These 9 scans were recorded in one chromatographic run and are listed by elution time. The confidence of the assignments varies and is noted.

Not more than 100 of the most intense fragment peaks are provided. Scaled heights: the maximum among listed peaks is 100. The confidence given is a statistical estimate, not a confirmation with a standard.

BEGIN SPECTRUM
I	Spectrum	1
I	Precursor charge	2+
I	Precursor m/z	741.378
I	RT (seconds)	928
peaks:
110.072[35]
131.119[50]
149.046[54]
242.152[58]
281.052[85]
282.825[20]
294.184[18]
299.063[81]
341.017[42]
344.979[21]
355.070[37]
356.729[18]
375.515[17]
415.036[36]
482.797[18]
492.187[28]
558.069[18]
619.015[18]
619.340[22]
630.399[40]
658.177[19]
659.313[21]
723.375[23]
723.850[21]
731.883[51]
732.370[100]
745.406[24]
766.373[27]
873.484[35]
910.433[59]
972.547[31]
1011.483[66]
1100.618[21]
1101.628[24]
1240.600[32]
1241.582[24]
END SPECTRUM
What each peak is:
110.07 → imm. H
492.19 → b4-NH3
619.34 → y10 2+
630.40 → y5
659.31 → b11-NH3 2+
731.88 → p-H2O 2+
732.37 → p-NH3 2+
873.48 → y7
972.55 → y8
1100.62 → y9
1101.63 → y9 M+1
Match: QDHQVQDLVDRK isolated at M+1 0.80; or Q(deam)DHQVQDLVDRK 0.05
The 1 Da shift has two readings: isotope or deamidation.
Measured neutral mass: 1480.741 Da (M+1 peak)

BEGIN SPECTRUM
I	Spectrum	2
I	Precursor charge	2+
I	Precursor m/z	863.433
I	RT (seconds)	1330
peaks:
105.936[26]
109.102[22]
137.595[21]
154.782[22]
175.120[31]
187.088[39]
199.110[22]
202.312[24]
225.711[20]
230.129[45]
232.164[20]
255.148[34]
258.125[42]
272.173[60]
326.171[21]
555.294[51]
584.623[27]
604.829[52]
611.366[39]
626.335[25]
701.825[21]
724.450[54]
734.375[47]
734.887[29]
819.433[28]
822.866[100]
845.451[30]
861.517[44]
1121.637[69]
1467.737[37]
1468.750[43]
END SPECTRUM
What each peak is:
230.13 → a2
258.13 → b2
604.83 → y10 2+
611.37 → y5
724.45 → y6
734.38 → y13 2+
861.52 → y7
1121.64 → y9
1467.74 → y13
1468.75 → y13 M+1
Match: AWSGDSPYHLNRPPK isolated at M+1 0.90
Modifications: none | Chemical formula: C78H113N23O22 | Intensity explained: 41% | Cleavages seen: 6 of 14 | Measured neutral mass: 1724.851 Da (M+1 peak)

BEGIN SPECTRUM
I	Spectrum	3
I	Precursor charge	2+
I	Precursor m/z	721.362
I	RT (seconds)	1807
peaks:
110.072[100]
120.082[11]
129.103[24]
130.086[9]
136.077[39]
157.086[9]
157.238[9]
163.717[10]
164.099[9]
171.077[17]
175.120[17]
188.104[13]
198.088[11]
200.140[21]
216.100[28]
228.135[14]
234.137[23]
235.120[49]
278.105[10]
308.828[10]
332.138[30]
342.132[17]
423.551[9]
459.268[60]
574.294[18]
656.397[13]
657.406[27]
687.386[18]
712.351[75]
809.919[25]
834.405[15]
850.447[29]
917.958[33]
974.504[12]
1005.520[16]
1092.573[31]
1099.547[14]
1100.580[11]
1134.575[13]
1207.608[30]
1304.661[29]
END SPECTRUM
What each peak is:
110.07 → imm. H
136.08 → imm. Y
175.12 → y1
200.14 → int. VQ-CO
228.14 → int. VQ
235.12 → b2
332.14 → b3-H2O
342.13 → int. PDE
459.27 → y4
574.29 → y5
687.39 → y6
712.35 → p-H2O 2+
850.45 → y7
1092.57 → y9
1207.61 → y10
1304.66 → y11
Match: HPDELYIN(deam)GVQR 0.99
Modifications: deamidation on N8 | Chemical formula: C63H96N18O21 | Intensity explained: 60% | Cleavages seen: 8 of 11 | Measured neutral mass: 1440.709 Da

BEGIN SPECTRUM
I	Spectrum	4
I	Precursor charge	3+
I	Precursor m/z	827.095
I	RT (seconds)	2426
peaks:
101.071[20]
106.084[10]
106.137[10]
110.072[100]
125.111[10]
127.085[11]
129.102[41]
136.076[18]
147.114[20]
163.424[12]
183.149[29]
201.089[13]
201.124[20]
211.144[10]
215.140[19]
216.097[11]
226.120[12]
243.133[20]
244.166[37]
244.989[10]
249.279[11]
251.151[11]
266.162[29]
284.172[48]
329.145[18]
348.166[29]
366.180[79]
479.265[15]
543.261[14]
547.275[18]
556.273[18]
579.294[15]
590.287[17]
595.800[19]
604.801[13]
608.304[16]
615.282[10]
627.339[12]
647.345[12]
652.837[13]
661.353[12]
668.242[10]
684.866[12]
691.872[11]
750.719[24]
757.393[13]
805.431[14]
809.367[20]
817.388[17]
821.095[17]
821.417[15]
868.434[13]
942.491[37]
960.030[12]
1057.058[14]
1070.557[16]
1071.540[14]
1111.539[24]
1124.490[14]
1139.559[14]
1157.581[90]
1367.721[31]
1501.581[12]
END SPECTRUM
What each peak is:
101.07 → imm. Q
110.07 → imm. H
129.10 → y1-H2O
147.11 → y1
183.15 → int. PI-CO
201.12 → a2
211.14 → int. PI
215.14 → int. TI
216.10 → int. SQ
243.13 → int. LE
251.15 → int. HL
266.16 → y2-H2O
284.17 → y2
348.17 → b3-H2O
366.18 → b3
479.27 → b4
547.28 → b9-H2O 2+
556.27 → b9 2+
579.29 → y10 2+
590.29 → b5-H2O
595.80 → b10-H2O 2+
604.80 → b10 2+
608.30 → b5
627.34 → y5
652.84 → b11-NH3 2+
661.35 → b11 2+
750.72 → y19 3+
805.43 → p-CH4SO 3+
817.39 → b14-H2O 2+
821.10 → p-NH3 3+
868.43 → b7
942.49 → y8
1057.06 → y18 2+
1070.56 → y9
1111.54 → b9
1139.56 → y10-H2O
1157.58 → y10
1367.72 → y12
Match: EVHLELM(ox)KDPISQDSLETIHK isolated at M+1 0.99
Modifications: oxidation on M7 | Chemical formula: C107H176N28O37S | Intensity explained: 74% | Cleavages seen: 13 of 20 | Measured neutral mass: 2478.263 Da (M+1 peak)

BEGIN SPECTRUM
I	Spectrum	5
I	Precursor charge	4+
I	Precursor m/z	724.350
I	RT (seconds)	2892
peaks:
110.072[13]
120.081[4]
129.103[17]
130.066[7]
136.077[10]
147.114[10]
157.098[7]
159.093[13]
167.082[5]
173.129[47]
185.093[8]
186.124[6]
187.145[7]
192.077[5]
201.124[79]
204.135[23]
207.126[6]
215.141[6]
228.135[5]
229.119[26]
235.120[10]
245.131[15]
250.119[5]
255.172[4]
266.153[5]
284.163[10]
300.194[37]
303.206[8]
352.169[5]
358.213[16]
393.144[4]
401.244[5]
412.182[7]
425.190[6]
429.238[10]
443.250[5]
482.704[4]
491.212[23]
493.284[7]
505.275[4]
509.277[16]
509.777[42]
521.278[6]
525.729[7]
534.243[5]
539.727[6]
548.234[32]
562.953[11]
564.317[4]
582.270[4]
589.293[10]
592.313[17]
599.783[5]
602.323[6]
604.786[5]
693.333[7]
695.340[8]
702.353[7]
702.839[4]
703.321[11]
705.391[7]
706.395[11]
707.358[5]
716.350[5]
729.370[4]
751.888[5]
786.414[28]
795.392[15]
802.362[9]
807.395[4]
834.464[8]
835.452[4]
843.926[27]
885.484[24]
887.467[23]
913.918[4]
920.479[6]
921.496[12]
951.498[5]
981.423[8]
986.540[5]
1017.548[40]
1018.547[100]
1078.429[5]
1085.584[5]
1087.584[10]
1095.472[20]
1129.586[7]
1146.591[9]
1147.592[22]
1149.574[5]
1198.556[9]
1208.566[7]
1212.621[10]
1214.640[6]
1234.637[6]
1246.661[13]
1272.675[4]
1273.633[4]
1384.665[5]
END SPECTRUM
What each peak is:
110.07 → imm. H
129.10 → y1-H2O
136.08 → imm. Y
147.11 → y1
159.09 → imm. W
186.12 → y2-H2O
204.14 → y2
235.12 → b7 3+
266.15 → int. PSV-H2O
284.16 → int. PSV
303.21 → y3
352.17 → b7 2+
393.14 → int. NYN(deam)
425.19 → b8-NH3 2+
443.25 → y8 2+
482.70 → b9-NH3 2+
491.21 → b9 2+
539.73 → b10-NH3 2+
548.23 → b10 2+
562.95 → y15 3+
589.29 → b6
604.79 → b11 2+
693.33 → y12-H2O 2+
702.35 → y12 2+
703.32 → b7
751.89 → y13 2+
795.39 → y14 2+
843.93 → y15 2+
885.48 → y8
981.42 → b9
1078.43 → b10-NH3
1095.47 → b10
1208.57 → b11
Match: TGHGHVNYN(deam)NIPSVMYSHPEVAWVGK 0.80; or TGHGHVN(deam)YNNIPSVMYSHPEVAWVGK 0.05; or anything else 0.15
Positional isomers that this scan does not fully resolve.
Measured neutral mass: 2893.371 Da

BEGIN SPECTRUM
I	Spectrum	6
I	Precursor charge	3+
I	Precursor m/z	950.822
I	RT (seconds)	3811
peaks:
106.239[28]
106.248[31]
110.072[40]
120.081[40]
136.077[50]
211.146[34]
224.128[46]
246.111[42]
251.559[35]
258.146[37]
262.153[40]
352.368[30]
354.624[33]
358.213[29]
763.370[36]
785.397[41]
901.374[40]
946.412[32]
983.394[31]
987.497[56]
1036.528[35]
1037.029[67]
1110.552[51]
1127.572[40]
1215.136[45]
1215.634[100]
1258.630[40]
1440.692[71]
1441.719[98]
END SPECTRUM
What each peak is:
110.07 → imm. H
120.08 → imm. F
136.08 → imm. Y
258.15 → int. GIS
262.15 → y2
358.21 → int. PLF
763.37 → y6
1036.53 → y18 2+
1037.03 → y18 2+ M+1
1110.55 → y9-NH3
1127.57 → y9
1215.14 → y21 2+
1215.63 → y21 2+ M+1
1258.63 → y22 2+
1440.69 → y12
Match: YGISPLFVSMVSKPSEQHVQIMESR isolated at M+1 0.90
Modifications: none | Chemical formula: C126H201N33O38S2 | Intensity explained: 56% | Cleavages seen: 7 of 24 | Measured neutral mass: 2849.444 Da (M+1 peak)

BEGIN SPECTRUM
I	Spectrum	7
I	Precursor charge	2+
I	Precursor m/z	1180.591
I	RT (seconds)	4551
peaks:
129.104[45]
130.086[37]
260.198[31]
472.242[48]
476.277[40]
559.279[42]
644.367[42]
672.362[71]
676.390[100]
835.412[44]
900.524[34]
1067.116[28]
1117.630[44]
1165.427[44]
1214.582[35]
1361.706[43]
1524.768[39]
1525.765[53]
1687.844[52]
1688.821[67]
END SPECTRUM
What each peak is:
129.10 → y1-H2O
130.09 → y1-NH3
260.20 → y2
472.24 → b4
476.28 → y4
559.28 → b5
644.37 → a6
672.36 → b6
676.39 → y6
835.41 → b7
900.52 → y8-NH3
1117.63 → y10
1361.71 → y12
1524.77 → y13
1525.77 → y13 M+1
1687.84 → y14
Match: KDDLSIYYEDAEQLSLSELK isolated at M+1 0.90
Modifications: none | Chemical formula: C104H163N23O39 | Intensity explained: 82% | Cleavages seen: 9 of 19 | Measured neutral mass: 2359.167 Da (M+1 peak)

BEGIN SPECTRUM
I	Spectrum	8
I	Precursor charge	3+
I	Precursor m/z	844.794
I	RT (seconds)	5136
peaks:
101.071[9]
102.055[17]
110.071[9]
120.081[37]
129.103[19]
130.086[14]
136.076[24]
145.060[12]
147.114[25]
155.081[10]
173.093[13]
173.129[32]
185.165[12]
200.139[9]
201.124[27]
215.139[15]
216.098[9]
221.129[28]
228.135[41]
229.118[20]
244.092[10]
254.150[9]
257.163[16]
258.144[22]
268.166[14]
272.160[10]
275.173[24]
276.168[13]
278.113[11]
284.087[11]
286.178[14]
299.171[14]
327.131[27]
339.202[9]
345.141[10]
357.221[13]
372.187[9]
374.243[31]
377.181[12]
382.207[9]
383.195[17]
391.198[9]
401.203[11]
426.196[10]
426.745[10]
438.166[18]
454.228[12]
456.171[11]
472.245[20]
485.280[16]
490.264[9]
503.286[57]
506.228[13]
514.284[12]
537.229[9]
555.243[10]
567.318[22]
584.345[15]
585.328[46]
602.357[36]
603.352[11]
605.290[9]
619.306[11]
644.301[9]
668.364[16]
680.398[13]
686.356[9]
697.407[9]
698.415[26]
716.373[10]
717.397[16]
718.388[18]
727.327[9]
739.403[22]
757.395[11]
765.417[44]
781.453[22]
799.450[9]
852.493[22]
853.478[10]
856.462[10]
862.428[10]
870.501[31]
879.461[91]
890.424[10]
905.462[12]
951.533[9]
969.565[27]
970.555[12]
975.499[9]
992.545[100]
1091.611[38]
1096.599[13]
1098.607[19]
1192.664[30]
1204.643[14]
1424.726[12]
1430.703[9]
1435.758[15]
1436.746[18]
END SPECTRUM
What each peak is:
101.07 → imm. Q
102.06 → imm. E
129.10 → y1-H2O
130.09 → y1-NH3
136.08 → imm. Y
147.11 → y1
155.08 → int. AT-H2O
173.09 → int. AT
200.14 → int. LN-CO
201.12 → a2
215.14 → int. TL
216.10 → int. EN-CO
228.14 → int. LN
229.12 → b2
244.09 → int. EN
257.16 → y2-H2O
258.14 → y2-NH3
268.17 → int. ATL-H2O
272.16 → a3
275.17 → y2
278.11 → int. NY
286.18 → int. ATL
374.24 → y3
377.18 → int. NYV
383.20 → b4-H2O
391.20 → int. LNY
401.20 → b4
485.28 → y4-H2O
503.29 → y4
506.23 → int. NYVE
514.28 → b5
567.32 → b6-H2O
584.35 → y5-H2O
585.33 → b6
602.36 → y5
680.40 → b7-H2O
698.42 → b7
765.42 → y6
781.45 → b8-H2O
799.45 → b8
852.49 → b9-H2O
853.48 → b9-NH3
862.43 → y7-NH3
870.50 → b9
879.46 → y7
969.57 → b10
992.55 → y8
1091.61 → y9
1098.61 → b11
1192.66 → y10
1424.73 → b15-NH3
Match: LN(deam)ATLAITAVENGATVLNYVEVQK 0.50; or anything else 0.50
Measured neutral mass: 2531.360 Da

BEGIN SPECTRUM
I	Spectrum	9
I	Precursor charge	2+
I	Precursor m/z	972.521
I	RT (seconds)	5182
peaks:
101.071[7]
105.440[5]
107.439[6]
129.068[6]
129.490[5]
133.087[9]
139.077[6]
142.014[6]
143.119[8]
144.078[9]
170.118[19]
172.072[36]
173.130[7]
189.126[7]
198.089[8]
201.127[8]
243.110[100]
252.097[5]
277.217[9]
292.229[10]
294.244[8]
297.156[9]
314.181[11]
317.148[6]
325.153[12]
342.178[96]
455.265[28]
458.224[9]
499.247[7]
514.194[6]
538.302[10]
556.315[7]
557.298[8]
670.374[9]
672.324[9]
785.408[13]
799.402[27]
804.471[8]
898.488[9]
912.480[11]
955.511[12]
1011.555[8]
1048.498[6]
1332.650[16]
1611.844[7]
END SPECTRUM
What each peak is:
101.07 → imm. Q
129.07 → int. GA
144.08 → a1
172.07 → b1
189.13 → y2
243.11 → b2
314.18 → a3
317.15 → int. TGAS
325.15 → b3-NH3
342.18 → b3
455.27 → b4
458.22 → int. ITNE
538.30 → b5-H2O
556.32 → b5
799.40 → b7
912.48 → b8
1011.56 → b9
Match: (carb)-QAVITNELVDIITGASSLG 0.90
Modifications: carbamylation on the N-terminus | Chemical formula: C83H142N22O31 | Intensity explained: 63% | Cleavages seen: 9 of 18 | Measured neutral mass: 1943.027 Da

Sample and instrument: The sample comes from Saccharomyces cerevisiae. Recorded for this sample: material: mitochondria; genotype: wild type; method: Orbitrap Exploris 480, DDA positive mode. Proteolytic enzyme: trypsin. Ions fragmented via HCD.